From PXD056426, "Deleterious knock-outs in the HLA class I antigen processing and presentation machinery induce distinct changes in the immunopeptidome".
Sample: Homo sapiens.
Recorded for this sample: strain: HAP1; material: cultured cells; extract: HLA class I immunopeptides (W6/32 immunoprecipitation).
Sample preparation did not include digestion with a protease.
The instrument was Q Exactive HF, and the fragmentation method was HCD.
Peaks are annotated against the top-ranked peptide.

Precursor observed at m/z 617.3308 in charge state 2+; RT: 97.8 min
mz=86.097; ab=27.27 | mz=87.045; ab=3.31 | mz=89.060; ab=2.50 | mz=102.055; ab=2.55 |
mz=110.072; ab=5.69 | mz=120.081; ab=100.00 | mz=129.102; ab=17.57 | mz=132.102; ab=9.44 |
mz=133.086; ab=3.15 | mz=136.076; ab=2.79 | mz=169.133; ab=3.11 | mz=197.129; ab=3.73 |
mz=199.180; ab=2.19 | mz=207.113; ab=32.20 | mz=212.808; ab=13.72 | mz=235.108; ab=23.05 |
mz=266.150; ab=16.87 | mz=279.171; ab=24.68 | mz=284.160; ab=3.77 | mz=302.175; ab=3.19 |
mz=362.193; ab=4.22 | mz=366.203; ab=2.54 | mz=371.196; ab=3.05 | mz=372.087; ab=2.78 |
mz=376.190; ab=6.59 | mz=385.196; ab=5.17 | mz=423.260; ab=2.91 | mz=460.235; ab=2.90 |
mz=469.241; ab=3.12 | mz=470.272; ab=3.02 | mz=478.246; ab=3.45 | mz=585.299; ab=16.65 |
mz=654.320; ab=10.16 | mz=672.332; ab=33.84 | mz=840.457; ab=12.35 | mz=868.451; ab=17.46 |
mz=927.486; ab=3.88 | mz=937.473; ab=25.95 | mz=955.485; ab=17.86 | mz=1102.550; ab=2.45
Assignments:
- y1 +L, 132.102
- y2 +F, 279.171
- y3 +S, 366.203
- b4, 470.272
- b5 +D, 585.299
- b6 +S, 672.332
- b7 2+ +P, 385.196
- b8 +V, 868.451
- b9 +S, 955.485
- b9 2+, 478.246
- b10 +F, 1102.550
- b6-H2O, 654.320
- b7-H2O 2+, 376.190
- b9-H2O, 937.473
- b9-H2O 2+, 469.241
- a8, 840.457
- a9, 927.486
- int. PV-CO, 169.133
- int. PV, 197.129
- int. SF-CO, 207.113
- int. SF, 235.108
- int. SPV-H2O, 266.150
- int. SPV, 284.160
- immonium L/I, 86.097
- immonium E, 102.055
- immonium F, 120.081
Leading candidate: REAIDSPVSFL (confidence 99%)
Modified residues: none
Molecular formula: C55H88N14O18
Theoretical neutral mass: 1232.6401 Da
Precursor error: +5.6 ppm
Intensity explained: 85%
Protein match: Regulator of nonsense transcripts 1 (UPF1, Q92900)
Location: 560-570